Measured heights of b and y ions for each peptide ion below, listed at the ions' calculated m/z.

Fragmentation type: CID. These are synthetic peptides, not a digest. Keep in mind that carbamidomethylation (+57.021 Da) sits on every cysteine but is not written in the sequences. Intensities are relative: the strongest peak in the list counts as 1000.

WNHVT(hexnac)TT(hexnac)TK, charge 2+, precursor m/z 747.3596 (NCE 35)
```
* 597.298, 1000 y7(2+)
* 957.462, 350 y5
* 537.257, 340 b4
* 438.188, 250 b3
* 1193.590, 170 y7
* 1056.531, 160 y6
* 301.130, 120 b2
* 552.288, 100 y3
* 653.335, 70 y4
* 654.320, 60 y8(2+)
* 674.307, 50 b8(2+)
* 421.196, 20 b5(2+)
* 841.384, 20 b5
* 248.160, 10 y2
* 623.783, 10 b7(2+)
* 942.432, 10 b6
* 1347.606, 10 b8
```

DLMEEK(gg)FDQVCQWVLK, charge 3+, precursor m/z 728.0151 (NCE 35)
```
* 977.464, 1000 y14(2+)
* 911.943, 560 y13(2+)
* 833.434, 370 y6
* 847.422, 310 y12(2+)
* 661.832, 290 y10(2+)
* 673.403, 180 y5
* 504.229, 160 b7(2+)
* 932.502, 160 y7
* 588.298, 130 y9(2+)
* 675.306, 130 b10(2+)
* 782.901, 130 y11(2+)
* 1018.466, 120 b15(2+)
* 618.244, 110 b5
* 961.924, 110 b14(2+)
* 466.755, 100 y7(2+)
* 229.118, 90 b2
* 260.197, 90 y2
* 545.345, 90 y4
* 489.201, 80 b4
* 1007.450, 80 b7
* 860.382, 70 b6
* 1250.536, 70 b9
* 360.159, 60 b3
* 530.784, 60 y8(2+)
* 819.350, 60 b12(2+)
* 359.265, 50 y3
* 417.221, 50 y6(2+)
* 625.772, 50 b9(2+)
* 561.742, 40 b8(2+)
* 430.695, 30 b6(2+)
* 755.321, 30 b11(2+)
* 1122.477, 30 b8
* 1175.588, 20 y9
* 1349.604, 20 b10
* 1034.005, 10 y15(2+)
```

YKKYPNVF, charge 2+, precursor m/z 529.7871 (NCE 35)
```
* 447.248, 1000 b7(2+)
* 767.409, 470 y6
* 476.250, 270 y4
* 583.324, 210 b4
* 292.166, 170 b2
* 448.255, 140 y7(2+)
* 639.314, 130 y5
* 893.488, 110 b7
* 166.086, 90 y1
* 794.420, 80 b6
* 420.261, 60 b3
* 265.155, 40 y2
* 397.713, 30 b6(2+)
* 895.504, 30 y7
* 379.198, 20 y3
* 680.377, 20 b5
```

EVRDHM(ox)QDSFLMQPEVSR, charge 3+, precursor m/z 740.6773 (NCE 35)
```
* 587.315, 1000 y5
* 687.809, 933 b11(2+)
* 817.359, 824 b13(2+)
* 846.414, 648 y7
* 715.373, 514 y6
* 631.267, 378 b10(2+)
* 753.329, 284 b12(2+)
* 959.498, 284 y8
* 514.217, 257 b8(2+)
* 718.846, 203 y12(2+)
* 996.457, 162 y16(2+)
* 979.940, 149 b16(2+)
* 557.733, 135 b9(2+)
* 1106.566, 122 y9
* 637.305, 108 b5
* 480.253, 68 y8(2+)
* 1193.598, 68 y10
* 361.219, 54 y3
* 392.674, 54 b6(2+)
* 500.246, 54 b4
* 597.303, 54 y10(2+)
* 860.893, 54 y14(2+)
* 1023.456, 54 b17(2+)
* 262.151, 41 y2
* 294.161, 41 y5(2+)
* 358.190, 41 y6(2+)
* 385.219, 41 b3
* 456.703, 41 b7(2+)
* 490.262, 41 y4
* 553.787, 41 y9(2+)
* 1261.527, 41 b10
* 1308.625, 41 y11
* 1374.611, 41 b11
* 319.156, 27 b5(2+)
* 423.711, 27 y7(2+)
* 654.816, 27 y11(2+)
* 784.341, 27 b6
* 792.363, 27 y13(2+)
* 865.885, 27 b14(2+)
* 930.406, 27 b15(2+)
* 1027.426, 27 b8
* 229.118, 14 b2
* 918.406, 14 y15(2+)
* 1045.991, 14 y17(2+)
* 1114.458, 14 b9
```

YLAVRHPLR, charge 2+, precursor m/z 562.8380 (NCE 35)
```
* 950.557, 1000 b8
* 522.315, 480 y4
* 175.119, 300 y1
* 603.361, 300 b5
* 740.420, 300 b6
* 385.256, 250 y3
* 277.155, 180 b2
* 348.192, 120 b3
* 424.764, 100 y7(2+)
* 475.782, 100 b8(2+)
* 419.240, 90 b7(2+)
* 481.306, 80 y8(2+)
* 389.246, 70 y6(2+)
* 678.416, 60 y5
* 447.260, 50 b4
* 339.712, 30 y5(2+)
* 777.484, 30 y6
* 848.521, 30 y7
* 261.661, 20 y4(2+)
* 288.203, 20 y2
* 837.473, 20 b7
* 370.714, 10 b6(2+)
```

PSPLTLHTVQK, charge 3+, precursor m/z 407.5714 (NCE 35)
```
* 518.811, 1000 y9(2+)
* 562.327, 230 y10(2+)
* 185.092, 120 b2
* 475.287, 60 y4
* 374.240, 50 y3
* 537.801, 40 b10(2+)
* 306.677, 30 y5(2+)
* 612.346, 30 y5
* 826.478, 30 y7
* 470.285, 20 y8(2+)
* 473.771, 20 b9(2+)
* 147.113, 10 y1
* 424.237, 10 b8(2+)
* 496.277, 10 b5
* 609.361, 10 b6
```

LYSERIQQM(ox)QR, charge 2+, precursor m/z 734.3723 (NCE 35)
```
* 488.261, 1000 y7(2+)
* 649.330, 500 b5
* 890.473, 500 b7
* 1018.532, 500 b8
```